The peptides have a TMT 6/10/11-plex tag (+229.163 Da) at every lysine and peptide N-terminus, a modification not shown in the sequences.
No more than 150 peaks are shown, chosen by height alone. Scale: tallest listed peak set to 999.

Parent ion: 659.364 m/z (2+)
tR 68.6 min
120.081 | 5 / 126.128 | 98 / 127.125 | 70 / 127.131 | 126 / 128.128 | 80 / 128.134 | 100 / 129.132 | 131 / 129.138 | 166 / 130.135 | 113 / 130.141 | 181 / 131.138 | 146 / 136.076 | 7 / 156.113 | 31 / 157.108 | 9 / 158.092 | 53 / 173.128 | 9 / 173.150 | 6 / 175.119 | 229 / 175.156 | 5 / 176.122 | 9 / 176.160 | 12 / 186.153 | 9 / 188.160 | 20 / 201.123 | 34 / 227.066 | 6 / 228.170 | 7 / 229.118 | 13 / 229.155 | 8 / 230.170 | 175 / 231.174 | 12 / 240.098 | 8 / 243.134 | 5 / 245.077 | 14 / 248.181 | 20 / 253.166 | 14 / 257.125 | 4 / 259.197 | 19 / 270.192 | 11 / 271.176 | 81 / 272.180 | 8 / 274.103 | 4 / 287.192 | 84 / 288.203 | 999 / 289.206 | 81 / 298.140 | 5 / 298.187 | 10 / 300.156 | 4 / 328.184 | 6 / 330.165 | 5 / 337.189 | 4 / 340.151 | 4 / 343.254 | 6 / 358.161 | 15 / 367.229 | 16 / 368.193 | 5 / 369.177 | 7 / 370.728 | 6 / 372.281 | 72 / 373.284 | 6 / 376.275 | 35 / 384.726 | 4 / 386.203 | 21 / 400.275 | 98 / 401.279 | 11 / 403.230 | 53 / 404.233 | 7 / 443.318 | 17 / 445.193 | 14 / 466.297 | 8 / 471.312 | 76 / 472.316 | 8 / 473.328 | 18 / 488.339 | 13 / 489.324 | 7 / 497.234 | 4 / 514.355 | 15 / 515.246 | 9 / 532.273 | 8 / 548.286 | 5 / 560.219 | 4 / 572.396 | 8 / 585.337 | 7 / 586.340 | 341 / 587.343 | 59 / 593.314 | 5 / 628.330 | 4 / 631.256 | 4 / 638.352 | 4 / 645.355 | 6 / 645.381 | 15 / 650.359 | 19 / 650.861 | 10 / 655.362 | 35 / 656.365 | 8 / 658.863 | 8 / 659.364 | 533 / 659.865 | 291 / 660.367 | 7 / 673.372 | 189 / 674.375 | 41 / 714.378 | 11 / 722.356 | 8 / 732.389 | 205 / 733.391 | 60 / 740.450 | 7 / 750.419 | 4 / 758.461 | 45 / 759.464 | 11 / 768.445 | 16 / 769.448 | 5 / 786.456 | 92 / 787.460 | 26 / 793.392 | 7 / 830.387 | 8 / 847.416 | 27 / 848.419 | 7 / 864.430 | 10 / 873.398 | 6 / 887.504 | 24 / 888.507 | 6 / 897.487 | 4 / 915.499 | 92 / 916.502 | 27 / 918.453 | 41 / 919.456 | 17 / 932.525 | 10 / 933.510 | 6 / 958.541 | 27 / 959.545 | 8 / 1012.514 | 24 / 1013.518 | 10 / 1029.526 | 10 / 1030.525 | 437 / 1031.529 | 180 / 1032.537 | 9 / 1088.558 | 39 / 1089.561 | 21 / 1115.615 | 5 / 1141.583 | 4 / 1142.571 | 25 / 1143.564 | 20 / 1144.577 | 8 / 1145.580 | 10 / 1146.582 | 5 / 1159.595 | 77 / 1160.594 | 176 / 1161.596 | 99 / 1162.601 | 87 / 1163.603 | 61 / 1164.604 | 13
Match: GLADSLEDLR
Estimated confidence: 99%
Not ruled out: nothing close
Chemical formula: C53[13C]4H97N14[15N]O20; Calculated monoisotopic mass: 1316.7139 Da; Explained intensity: 85%; Bonds covered: 9 of 9; Species: Drosophila melanogaster; Residues whose order the peaks leave open: none
Assigned peaks:
reporter	126.128
reporter	127.125
reporter	127.131
reporter	128.128
reporter	128.134
reporter	129.132
reporter	129.138
reporter	130.135
reporter	130.141
reporter	131.138
y1-H2O	157.108
y1-NH3	158.092
int SL-CO	173.128
y1	175.119
y1 isotope	176.122
int SL	201.123
int ED-H2O	227.066
int DL	229.118
whole tag	230.170
whole tag isotope	231.174
int LE	243.134
int ED	245.077
a1	259.197
y2-H2O	270.192
y2-NH3	271.176
y2-NH3 isotope	272.180
int ADS	274.103
b1	287.192
y2	288.203
y2 isotope	289.206
int LAD	300.156
int SLE	330.165
int LED-H2O	340.151
int LED	358.161
a2	372.281
a2 isotope	373.284
y3-NH3	386.203
b2	400.275
b2 isotope	401.279
y3	403.230
y3 isotope	404.233
a3	443.318
int DSLE	445.193
b3	471.312
b3 isotope	472.316
y4-NH3	515.246
y4	532.273
b4	586.340
b4 isotope	587.343
y5-NH3	628.330
y5	645.355
a5	645.381
precursor-H2O^2	650.359
precursor-H2O^2 isotope	650.861
b5-H2O	655.362
b5-H2O isotope	656.365
precursor^2	659.364
precursor^2 isotope	659.865
precursor^2 2nd isotope	660.367
b5	673.372
b5 isotope	674.375
y6-H2O	714.378
y6	732.389
y6 isotope	733.391
a6	758.461
a6 isotope	759.464
b6-H2O	768.445
b6-H2O isotope	769.448
b6	786.456
b6 isotope	787.460
y7-NH3	830.387
y7	847.416
y7 isotope	848.419
a7	887.504
a7 isotope	888.507
b7-H2O	897.487
b7	915.499
b7 isotope	916.502
y8	918.453
y8 isotope	919.456
b8-H2O	1012.514
b8-H2O isotope	1013.518
b8	1030.525
b8 isotope	1031.529
b8 2nd isotope	1032.537

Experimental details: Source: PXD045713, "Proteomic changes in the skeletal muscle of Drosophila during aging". Taxon: Drosophila melanogaster. The sample: run type: fraction series; strain: w1118; material: thorax (skeletal muscle), male; mixed conditions: age 1 week and 8 weeks; fraction: 9. Peptides were generated by digestion with trypsin. Fragment spectra were generated by HCD and measured on Orbitrap Fusion.